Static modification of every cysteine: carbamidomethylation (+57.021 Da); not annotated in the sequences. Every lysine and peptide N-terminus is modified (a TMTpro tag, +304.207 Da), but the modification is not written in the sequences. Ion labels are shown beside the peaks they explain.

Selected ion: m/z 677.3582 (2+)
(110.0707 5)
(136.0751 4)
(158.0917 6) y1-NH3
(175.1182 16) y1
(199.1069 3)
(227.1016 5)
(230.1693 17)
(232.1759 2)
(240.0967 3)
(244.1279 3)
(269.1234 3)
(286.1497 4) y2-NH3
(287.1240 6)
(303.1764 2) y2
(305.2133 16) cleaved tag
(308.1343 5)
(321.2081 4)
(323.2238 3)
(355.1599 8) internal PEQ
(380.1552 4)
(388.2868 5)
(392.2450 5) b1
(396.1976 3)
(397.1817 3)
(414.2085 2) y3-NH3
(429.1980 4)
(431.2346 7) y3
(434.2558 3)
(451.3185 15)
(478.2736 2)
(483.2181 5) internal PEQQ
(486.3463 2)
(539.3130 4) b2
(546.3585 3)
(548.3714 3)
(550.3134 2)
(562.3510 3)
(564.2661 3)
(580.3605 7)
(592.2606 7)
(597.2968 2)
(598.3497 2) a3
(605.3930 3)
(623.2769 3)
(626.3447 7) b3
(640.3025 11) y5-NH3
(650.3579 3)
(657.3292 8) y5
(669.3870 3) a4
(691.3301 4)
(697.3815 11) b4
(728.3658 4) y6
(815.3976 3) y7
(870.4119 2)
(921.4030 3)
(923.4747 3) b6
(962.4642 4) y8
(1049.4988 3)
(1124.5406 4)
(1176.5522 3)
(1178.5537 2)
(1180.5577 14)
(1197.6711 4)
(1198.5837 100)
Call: SFSAPEQQR
Confidence in the match: 99%
Elemental formula: C52[13C]7H93N15[15N]2O19
Monoisotopic mass: 1352.7009 Da
Precursor mass error: +0.7 ppm
Explained intensity: 32%
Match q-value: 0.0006
Observed mass: 1352.702 Da
Specificity: one end was not made by the enzyme
Order taken from the database: P5-E6

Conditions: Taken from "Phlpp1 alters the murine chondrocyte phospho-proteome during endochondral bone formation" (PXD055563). The sample was taken from Mus musculus. Experimental condition: material: chondrocytes; extract: total protein (unenriched); fraction: 11. Protease for the digest: trypsin. The data come from Orbitrap Fusion Lumos.